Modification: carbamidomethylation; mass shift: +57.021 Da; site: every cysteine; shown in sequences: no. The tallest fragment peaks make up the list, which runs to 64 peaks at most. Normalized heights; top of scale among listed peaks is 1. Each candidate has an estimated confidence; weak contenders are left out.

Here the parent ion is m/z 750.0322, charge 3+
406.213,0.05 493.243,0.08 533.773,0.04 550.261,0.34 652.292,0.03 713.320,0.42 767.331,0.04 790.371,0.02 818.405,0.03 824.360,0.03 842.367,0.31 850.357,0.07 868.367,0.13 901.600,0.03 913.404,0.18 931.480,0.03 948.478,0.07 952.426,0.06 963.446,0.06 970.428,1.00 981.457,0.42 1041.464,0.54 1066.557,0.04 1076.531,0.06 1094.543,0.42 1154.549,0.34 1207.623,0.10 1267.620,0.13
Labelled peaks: 493.243 (y5); 550.261 (y6 +G); 713.320 (y7 +Y); 842.367 (y8 +E); 913.404 (y9 +A); 970.428 (y10 +G); 1041.464 (y11 +A); 1154.549 (y12 +L); 1267.620 (y13 +I); 652.292 (b6); 767.331 (b7 +D); 868.367 (b8 +T); 981.457 (b9 +I); 1094.543 (b10 +I); 1207.623 (b11 +L); 824.360 (y8-18); 952.426 (y10-18); 850.357 (b8-18); 963.446 (b9-18); 1076.531 (b10-18)
Putative peptide: YKSSGEDTIILAGAEYGSGSSR
Confidence in the match: near certain
Monoisotopic mass: 2247.0655 Da
Bonds covered: 12 of 21
Order not fixed by the main ion series: Y1-E6, S18-R22

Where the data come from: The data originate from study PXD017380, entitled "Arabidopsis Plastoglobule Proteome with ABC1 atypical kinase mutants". This sample is of Arabidopsis thaliana origin. Experimental condition: strain: Col-0; time: 2.5 weeks growth; medium: soil, 16 hour photoperiod. Protease used: trypsin. These spectra were measured on Q Exactive.